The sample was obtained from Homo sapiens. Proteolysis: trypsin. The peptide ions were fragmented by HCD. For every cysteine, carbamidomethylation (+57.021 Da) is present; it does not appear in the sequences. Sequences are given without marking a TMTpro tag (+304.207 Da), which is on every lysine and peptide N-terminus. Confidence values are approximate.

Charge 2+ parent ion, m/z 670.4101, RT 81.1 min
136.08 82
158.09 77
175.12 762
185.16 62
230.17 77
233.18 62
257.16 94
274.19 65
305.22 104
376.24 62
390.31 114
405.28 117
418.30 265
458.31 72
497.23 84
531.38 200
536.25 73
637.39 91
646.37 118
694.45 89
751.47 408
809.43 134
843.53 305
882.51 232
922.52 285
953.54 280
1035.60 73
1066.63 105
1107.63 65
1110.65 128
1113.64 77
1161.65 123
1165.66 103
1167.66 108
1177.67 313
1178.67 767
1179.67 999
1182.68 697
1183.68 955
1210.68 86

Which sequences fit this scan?
- LLYGMALVR [almost certain, 99%]

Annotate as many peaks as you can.
* 175.12 = y1
* 274.19 = y2
* 458.31 = y4
* 646.37 = y6
* 809.43 = y7
* 922.52 = y8
* 418.30 = b1
* 531.38 = b2
* 694.45 = b3
* 751.47 = b4
* 882.51 = b5
* 953.54 = b6
* 1066.63 = b7
* 158.09 = y1-NH3
* 257.16 = y2-NH3
* 390.31 = a1
* 136.08 = imm(Y)
* 305.22 = tag ion